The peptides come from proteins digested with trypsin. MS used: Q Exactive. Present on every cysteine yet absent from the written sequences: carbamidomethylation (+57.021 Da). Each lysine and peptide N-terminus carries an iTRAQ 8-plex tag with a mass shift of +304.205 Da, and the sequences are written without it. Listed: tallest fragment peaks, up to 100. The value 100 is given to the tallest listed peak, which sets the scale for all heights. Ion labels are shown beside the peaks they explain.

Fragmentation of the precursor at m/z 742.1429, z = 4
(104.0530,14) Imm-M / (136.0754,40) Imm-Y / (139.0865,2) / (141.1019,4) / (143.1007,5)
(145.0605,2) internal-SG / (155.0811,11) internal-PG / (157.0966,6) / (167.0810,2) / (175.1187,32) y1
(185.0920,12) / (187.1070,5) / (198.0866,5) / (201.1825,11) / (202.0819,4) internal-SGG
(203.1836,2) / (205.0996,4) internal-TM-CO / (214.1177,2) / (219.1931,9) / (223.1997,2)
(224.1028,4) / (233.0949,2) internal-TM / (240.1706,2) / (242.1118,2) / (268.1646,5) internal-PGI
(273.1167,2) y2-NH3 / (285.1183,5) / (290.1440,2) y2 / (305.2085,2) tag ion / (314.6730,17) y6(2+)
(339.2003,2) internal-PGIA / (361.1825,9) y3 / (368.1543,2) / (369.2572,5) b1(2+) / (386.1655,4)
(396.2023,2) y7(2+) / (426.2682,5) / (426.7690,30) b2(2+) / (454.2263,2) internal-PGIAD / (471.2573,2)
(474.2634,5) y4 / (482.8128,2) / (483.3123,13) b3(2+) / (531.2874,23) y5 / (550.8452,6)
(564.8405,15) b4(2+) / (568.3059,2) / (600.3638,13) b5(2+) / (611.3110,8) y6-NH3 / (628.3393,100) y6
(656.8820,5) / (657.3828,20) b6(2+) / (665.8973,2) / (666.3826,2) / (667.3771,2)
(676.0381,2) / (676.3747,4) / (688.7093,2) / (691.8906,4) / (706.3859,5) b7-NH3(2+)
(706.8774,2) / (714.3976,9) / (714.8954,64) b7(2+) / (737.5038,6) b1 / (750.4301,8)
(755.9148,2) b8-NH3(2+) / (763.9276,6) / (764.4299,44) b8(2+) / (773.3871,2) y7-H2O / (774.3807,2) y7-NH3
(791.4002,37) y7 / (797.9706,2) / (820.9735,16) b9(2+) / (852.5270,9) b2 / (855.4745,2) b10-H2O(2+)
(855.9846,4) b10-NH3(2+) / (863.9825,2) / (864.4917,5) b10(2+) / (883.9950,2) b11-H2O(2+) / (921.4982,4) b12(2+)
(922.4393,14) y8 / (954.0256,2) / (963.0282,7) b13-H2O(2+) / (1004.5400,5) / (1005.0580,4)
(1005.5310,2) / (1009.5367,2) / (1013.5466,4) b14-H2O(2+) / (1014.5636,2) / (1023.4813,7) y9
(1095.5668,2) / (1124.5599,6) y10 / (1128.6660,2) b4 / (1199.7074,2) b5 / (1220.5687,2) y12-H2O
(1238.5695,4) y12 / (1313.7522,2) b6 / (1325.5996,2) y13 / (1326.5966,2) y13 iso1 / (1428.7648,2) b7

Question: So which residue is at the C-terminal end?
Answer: It is arginine (R).

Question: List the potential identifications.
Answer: KDLYANN(deam)VLSGGTTMYPGIADR (secure)

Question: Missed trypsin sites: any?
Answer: 1 left uncut: after K1.

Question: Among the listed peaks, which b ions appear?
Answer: b1, b2, b3, b4, b5, b6, b7, b8, b9, b10 and b12.

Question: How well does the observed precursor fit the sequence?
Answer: The mass error is -1.7 ppm, as the calculated m/z is 742.1442.

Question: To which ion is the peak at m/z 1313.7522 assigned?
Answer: Ion b6 is the peak at m/z 1313.7522: the first 6 residues (KDLYAN), charge 1+.